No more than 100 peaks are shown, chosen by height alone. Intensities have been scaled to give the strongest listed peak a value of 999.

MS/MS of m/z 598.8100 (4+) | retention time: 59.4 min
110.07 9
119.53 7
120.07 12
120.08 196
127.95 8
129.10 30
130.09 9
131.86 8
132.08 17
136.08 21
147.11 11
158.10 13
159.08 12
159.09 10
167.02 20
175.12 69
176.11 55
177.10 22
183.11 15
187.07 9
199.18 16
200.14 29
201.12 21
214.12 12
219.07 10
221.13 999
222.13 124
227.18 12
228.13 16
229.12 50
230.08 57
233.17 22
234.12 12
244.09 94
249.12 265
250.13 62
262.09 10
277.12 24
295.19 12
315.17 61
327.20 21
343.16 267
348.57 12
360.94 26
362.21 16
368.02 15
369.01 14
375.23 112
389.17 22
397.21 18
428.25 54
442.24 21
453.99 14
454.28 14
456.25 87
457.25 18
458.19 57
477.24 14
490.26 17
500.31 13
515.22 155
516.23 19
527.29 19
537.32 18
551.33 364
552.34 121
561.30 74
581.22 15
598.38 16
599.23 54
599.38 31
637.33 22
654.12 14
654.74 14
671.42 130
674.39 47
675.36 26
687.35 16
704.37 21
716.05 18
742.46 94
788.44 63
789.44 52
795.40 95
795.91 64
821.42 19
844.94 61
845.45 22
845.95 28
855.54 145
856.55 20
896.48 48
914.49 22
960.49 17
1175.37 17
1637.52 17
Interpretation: TFLDNLVNFEKLHM[+15.9949]IADTVR
Match probability: 0.90
Modified residues: oxidation on M14 | Molecular formula: C107H170N28O32S | Mass error: -6.2 ppm | Organism: Homo sapiens
Peak assignments:
221.13 → a2
343.16 → int LDN
249.12 → b2
120.08 → imm(F)
222.13 → a2 M+1
375.23 → y3
795.40 → y13²⁺
456.25 → int LDNL
561.30 → y5
175.12 → y1
795.91 → y13²⁺ M+1
250.13 → b2 M+1
844.94 → y14²⁺
230.08 → int DN
229.12 → int LD
674.39 → y6
200.14 → int NL-CO
277.12 → int FE
704.37 → b6
327.20 → int NLV
201.12 → int TV
821.42 → y7
457.25 → int LDNL M+1
490.26 → y4
687.35 → b6-NH3
228.13 → int NL
362.21 → b3
183.11 → int TV-H2O
477.24 → b4
214.12 → int VN
159.08 → int AD-CO
187.07 → int AD
110.07 → imm(H)

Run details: Material from Homo sapiens was analysed. The digestion used trypsin. Fragment ions were generated by HCD.